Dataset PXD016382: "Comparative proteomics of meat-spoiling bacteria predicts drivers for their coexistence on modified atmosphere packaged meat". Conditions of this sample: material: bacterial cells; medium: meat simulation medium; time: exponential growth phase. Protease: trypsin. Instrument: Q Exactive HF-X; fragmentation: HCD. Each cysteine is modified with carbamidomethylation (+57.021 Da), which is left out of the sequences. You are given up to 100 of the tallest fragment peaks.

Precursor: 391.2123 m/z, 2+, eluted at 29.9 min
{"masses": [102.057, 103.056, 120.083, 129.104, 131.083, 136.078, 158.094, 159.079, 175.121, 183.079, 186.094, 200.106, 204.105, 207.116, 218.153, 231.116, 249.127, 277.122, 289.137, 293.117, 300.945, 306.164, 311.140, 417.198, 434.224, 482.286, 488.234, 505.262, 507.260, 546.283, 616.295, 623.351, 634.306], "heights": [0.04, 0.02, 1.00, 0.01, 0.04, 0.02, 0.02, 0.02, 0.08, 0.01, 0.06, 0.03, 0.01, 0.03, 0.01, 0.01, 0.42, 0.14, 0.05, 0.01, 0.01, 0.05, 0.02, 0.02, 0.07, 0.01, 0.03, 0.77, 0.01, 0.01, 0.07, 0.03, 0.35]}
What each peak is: y_2 +AK (218.153), y_5 +YEI (623.351), b_2 +SA (159.079), y_1-H2O (129.104), a_2 (131.083), Y immonium (136.078)
Proposed peptide: SAYEIAK (80%)
Measured neutral mass: 780.410 Da